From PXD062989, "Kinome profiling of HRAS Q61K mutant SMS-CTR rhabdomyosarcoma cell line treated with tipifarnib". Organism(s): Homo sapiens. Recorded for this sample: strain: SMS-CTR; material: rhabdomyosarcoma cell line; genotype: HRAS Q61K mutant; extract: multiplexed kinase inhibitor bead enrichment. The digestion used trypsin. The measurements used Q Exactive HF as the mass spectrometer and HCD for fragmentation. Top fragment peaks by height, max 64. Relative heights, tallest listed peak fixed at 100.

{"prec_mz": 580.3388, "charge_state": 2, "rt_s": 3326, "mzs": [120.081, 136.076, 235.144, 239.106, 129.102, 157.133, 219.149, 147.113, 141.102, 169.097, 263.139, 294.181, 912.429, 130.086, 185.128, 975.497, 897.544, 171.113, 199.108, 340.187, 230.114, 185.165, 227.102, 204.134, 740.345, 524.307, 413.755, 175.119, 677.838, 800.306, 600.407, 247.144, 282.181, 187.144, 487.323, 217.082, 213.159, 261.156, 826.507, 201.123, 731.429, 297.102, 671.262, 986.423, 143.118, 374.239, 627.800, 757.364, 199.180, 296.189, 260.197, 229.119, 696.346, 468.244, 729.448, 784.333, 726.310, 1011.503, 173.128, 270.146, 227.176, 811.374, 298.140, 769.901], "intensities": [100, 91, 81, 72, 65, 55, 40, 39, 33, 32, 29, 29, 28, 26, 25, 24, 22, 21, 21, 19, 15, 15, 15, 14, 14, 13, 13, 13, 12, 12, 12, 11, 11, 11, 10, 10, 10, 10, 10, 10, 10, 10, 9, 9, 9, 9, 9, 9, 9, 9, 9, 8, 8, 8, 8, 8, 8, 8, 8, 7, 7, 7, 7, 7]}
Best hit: YVAPEIILNK 99%
Mods: none
Mass error: -1.6 ppm
Explained intensity: 35%
Bond coverage: 8 of 9
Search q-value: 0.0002
Protein match: cGMP-dependent protein kinase 1 (PRKG1, Q13976)
Position in protein: 524-533
Protein's organism: Homo sapiens
Termini: one end was not made by the enzyme
Fragment ions:
129.102 → y1-H2O
130.086 → y1-NH3
136.076 → imm. Y
147.113 → y1
235.144 → a2
261.156 → y2
263.139 → b2
298.140 → APE internal
340.187 → PEI internal
374.239 → y3
413.755 → y7^2
487.323 → y4
600.407 → y5
729.448 → y6
826.507 → y7
897.544 → y8